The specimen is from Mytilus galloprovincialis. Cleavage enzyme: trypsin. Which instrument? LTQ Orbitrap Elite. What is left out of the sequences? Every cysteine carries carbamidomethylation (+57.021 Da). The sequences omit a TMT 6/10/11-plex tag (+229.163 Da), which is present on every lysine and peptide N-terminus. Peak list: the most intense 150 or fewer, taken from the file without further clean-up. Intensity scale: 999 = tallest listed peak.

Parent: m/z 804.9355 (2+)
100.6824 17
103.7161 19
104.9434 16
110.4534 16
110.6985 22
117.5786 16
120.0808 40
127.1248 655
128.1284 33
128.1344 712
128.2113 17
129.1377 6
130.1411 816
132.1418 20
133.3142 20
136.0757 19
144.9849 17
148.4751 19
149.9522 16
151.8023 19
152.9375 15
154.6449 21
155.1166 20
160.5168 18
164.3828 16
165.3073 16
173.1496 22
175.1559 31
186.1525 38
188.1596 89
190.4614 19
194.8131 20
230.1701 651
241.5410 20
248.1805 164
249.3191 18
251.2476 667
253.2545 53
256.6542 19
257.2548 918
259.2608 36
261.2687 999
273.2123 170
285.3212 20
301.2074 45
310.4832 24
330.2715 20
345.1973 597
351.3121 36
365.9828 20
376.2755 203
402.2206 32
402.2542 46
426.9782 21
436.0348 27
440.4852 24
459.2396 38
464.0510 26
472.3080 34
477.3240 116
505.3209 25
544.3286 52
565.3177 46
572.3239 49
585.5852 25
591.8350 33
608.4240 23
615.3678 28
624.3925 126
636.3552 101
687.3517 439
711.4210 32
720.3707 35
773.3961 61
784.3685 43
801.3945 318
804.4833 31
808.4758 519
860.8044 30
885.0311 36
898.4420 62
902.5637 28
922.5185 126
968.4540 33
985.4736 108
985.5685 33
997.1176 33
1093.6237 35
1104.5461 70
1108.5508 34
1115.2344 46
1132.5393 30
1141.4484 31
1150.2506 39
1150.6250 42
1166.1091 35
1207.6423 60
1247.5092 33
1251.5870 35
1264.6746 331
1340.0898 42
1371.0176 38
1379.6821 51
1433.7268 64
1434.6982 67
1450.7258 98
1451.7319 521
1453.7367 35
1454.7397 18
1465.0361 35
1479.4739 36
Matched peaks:
376.28  y1
477.32  y2
624.39  y3
711.42  y4
808.48  y5
922.52  y6
1150.63  y8
1207.64  y9
1264.67  y10
345.20  b1
402.22  b2
459.24  b3
572.32  b4
687.35  b5
801.39  b6
898.44  b7
985.47  b8
1132.54  b9
784.37  b6-NH3
968.45  b8-NH3
544.33  a4
773.40  a6
1104.55  a9
120.08  immonium F
230.17  tag ion
127.12  tag reporter
128.13  tag reporter
128.13  tag reporter
129.14  tag reporter
130.14  tag reporter
Proposed peptide: N(+0.98)GGLDNPSFTK [high]
Modifications: deamidation on N1 | Formula: C65[13C]8H115N15[15N]2O23 | Cleavages seen: 10 of 10 | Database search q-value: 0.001 | Protein match: Amino acid transporter (MGAL_10B071630, A0A8B6D7L2) | Measured neutral mass: 1607.856 Da | Order taken from the database: none